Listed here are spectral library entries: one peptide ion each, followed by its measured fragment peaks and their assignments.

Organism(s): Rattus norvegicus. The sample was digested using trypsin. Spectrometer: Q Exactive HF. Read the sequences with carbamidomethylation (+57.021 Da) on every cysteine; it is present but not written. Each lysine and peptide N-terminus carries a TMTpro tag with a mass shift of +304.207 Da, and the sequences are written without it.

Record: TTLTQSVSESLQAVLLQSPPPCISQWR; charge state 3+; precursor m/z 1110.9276
175.119: 3 [y1]
198.087: 2 [internal-QS-H2O]
199.071: 2
200.103: 2 [internal-QA]
201.123: 2 [internal-SL]
216.098: 2 [internal-QS]
242.150: 3 [internal-LQ]
286.103: 4 [internal-SES-H2O]
299.171: 2 [internal-QAV]
304.114: 2 [internal-SES]
313.187: 2 [internal-LQA]
329.182: 4 [internal-SLQ]
361.198: 1 [y2]
399.188: 2
400.219: 2 [internal-SLQA]
406.262: 2 [b1]
507.309: 2 [b2]
545.256: 2
576.288: 5 [y4]
616.293: 2
620.393: 7 [b3]
689.372: 2 [y5]
703.430: 1 [b4-H2O]
715.362: 1
721.441: 8 [b4]
831.488: 3 [b5-H2O]
849.401: 1 [y6]
849.499: 13 [b5]
918.521: 16 [b6-H2O]
936.531: 17 [b6]
946.455: 10 [y7]
1007.605: 2 [a7]
1017.589: 33 [b7-H2O]
1026.482: 3 [y8-NH3]
1035.600: 34 [b7]
1043.508: 25 [y8]
1104.621: 7 [b8-H2O]
1122.633: 15 [b8]
1123.536: 7 [y9-NH3]
1140.561: 100 [y9]
1210.572: 2 [y10-NH3]
1227.593: 33 [y10]
1233.663: 10 [b9-H2O]
1251.675: 11 [b9]
1302.684: 3
1310.710: 1 [a10]
1320.698: 17 [b10-H2O]
1337.635: 2 [y11-H2O]
1338.613: 3 [y11-NH3]
1338.708: 14 [b10]
1355.651: 17 [y11]
1415.769: 2
1433.782: 19 [b11-H2O]
1451.796: 7 [b11]
1468.733: 12 [y12]
1561.838: 3 [b12-H2O]
1579.849: 6 [b12]
1581.820: 9 [y13]
1632.873: 6 [b13-H2O]
1650.885: 55 [b13]
1680.890: 2 [y14]
1749.956: 5 [b14]
1751.927: 2 [y15]
1863.041: 2 [b15]
Reliability: near certain, 99%

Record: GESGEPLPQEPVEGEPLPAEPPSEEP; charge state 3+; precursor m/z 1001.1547
115.086: 4
116.071: 18 [y1]
138.055: 23
168.065: 8
169.097: 8 [internal-PA]
169.133: 6 [internal-PV-CO]
183.149: 6 [internal-PL-CO]
186.076: 4
197.128: 4 [internal-PV]
204.086: 13
211.144: 4 [internal-PL]
226.118: 14 [internal-PQ]
227.102: 17 [y2-H2O]
230.170: 4
282.145: 4 [internal-PPS]
298.140: 19 [internal-PAE]
305.214: 5 [intact tag]
316.102: 5
323.225: 8
326.168: 9 [internal-EPV]
355.161: 26 [internal-PQE]
362.236: 6 [b1]
366.139: 4
383.192: 6 [internal-PVEG]
393.177: 5
411.187: 16 [internal-EPPS]
443.177: 12 [y4-H2O]
451.320: 6
491.278: 6 [b2]
508.275: 7 [internal-PLPAE]
512.235: 24 [internal-PVEGE]
540.230: 42 [y5-H2O]
551.282: 4 [internal-PQEPV]
558.240: 9 [y5]
578.310: 5 [b3]
635.333: 6 [b4]
637.282: 5 [y6-H2O]
655.293: 96 [y6]
680.324: 6 [internal-PQEPVE]
704.462: 5
722.372: 7
736.380: 7 [a5]
763.372: 5
764.374: 65 [b5]
768.460: 5
778.443: 4
837.362: 10 [y8-H2O]
861.426: 18 [b6]
866.388: 12
946.517: 26 [a7]
952.426: 9 [y9]
956.500: 5 [b7-H2O]
973.508: 8
974.511: 100 [b7]
1019.504: 7
1076.524: 8
1199.622: 12 [b9]
1328.665: 32 [b10]
1780.028: 4
1919.136: 6
1936.151: 24
1958.014: 13
1983.138: 5
2000.155: 17
Reliability: near certain, 99%

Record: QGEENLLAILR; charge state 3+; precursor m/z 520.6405
120.081: 23
156.113: 4
157.133: 7 [internal-LA-CO]
158.092: 5 [y1-NH3]
175.119: 29 [y1]
185.128: 7 [internal-LA]
187.071: 7 [internal-GE]
199.180: 5
200.139: 6
226.082: 9 [internal-EN-H2O]
230.170: 6
233.180: 5
241.082: 5
244.092: 5 [internal-EN]
248.194: 7
251.204: 5
271.176: 16 [y2-NH3]
288.203: 10 [y2]
294.145: 7
298.212: 7 [internal-LLA]
305.214: 10 [intact tag]
348.256: 91
366.267: 23
401.287: 23 [y3]
405.278: 4 [a1]
433.273: 38 [b1]
472.324: 98 [y4]
473.268: 11 [b2-NH3]
490.294: 30 [b2]
582.320: 4
585.408: 100 [y5]
591.341: 8 [a3]
602.382: 6
612.347: 5
615.358: 5
619.337: 58 [b3]
698.491: 22 [y6]
708.477: 4
720.385: 7 [a4]
725.432: 7
728.443: 7
744.489: 4
748.379: 46 [b4]
772.484: 21
793.383: 6
795.508: 4 [y7-NH3]
812.534: 21 [y7]
834.427: 8 [a5]
845.395: 6 [b5-NH3]
851.512: 9
855.526: 6
857.573: 11
862.421: 85 [b5]
878.506: 6
879.506: 23
882.517: 7
883.519: 13
885.568: 33
924.550: 5 [y8-NH3]
941.577: 7 [y8]
975.505: 24 [b6]
982.620: 6
1011.647: 10
1039.637: 32
Reliability: near certain, 99%

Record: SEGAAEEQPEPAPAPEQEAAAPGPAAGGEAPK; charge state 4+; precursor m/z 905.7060
141.102: 5 [internal-PA-CO]
155.081: 3 [internal-PG]
169.097: 7 [internal-PA]
199.107: 5 [internal-PE-CO]
201.087: 5 [internal-AE]
227.102: 16 [internal-PE]
240.098: 5 [internal-EQ-H2O]
241.082: 4 [internal-EE-H2O]
258.108: 5 [internal-EQ]
259.092: 4 [internal-EE]
295.176: 4
323.171: 9 [internal-APGP]
337.187: 5 [internal-PAPA]
355.161: 11 [internal-EQP]
366.213: 4 [y4-NH3(2+)]
394.208: 10 [internal-PGPAA]
395.192: 10 [internal-PEPA]
451.319: 8 [y1]
484.203: 9 [internal-EEQP]
521.289: 4 [b2]
523.250: 3 [internal-PAPEQ]
548.372: 79 [y2]
555.240: 7 [internal-PEQEA]
563.282: 7 [internal-PEPAPA]
578.310: 4 [b3]
619.410: 19 [y3]
626.278: 8 [internal-PEQEAA]
637.294: 11
649.347: 26 [b4]
652.293: 7 [internal-PAPEQE]
697.315: 9
708.331: 13
720.384: 34 [b5]
723.331: 7
748.452: 5 [y4]
794.367: 9
805.474: 10 [y5]
820.382: 4
849.427: 37 [b6]
862.495: 26 [y6]
865.404: 13
891.419: 5
933.532: 10 [y7]
962.458: 8
978.469: 33 [b7]
995.496: 5
1033.494: 13
1078.534: 8 [a8]
1088.517: 5 [b8-H2O]
1095.561: 3
1101.622: 16 [y9]
1106.528: 65 [b8]
1117.516: 4
1158.644: 8 [y10]
1188.556: 5
1255.696: 100 [y11]
1259.590: 9
1314.605: 4 [b10-H2O]
1326.734: 12 [y12]
1332.623: 23 [b10]
1500.713: 10 [b12]
1668.801: 5 [b14]
2120.093: 4 [y20]
2288.185: 5 [y22]
Reliability: near certain, 99%